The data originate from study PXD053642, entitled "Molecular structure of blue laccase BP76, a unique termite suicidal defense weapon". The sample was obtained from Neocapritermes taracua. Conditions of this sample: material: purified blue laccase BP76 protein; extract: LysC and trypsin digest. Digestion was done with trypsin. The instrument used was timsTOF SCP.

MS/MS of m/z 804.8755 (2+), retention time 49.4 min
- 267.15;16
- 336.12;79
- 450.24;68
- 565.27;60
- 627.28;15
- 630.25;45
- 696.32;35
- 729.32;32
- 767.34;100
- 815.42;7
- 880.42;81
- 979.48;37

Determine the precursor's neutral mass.
1607.736 Da = 2 × (m/z − 1.00728).

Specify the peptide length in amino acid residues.
It has 13 residues.

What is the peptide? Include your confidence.
GYDFFVIAMDQFR - 99%

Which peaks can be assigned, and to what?
  450.24 y3+
  565.27 y4+
  767.34 y6+
  880.42 y7+
  979.48 y8+
  336.12 b3+
  630.25 b5+
  729.32 b6+

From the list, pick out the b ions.
b3, b5 and b6.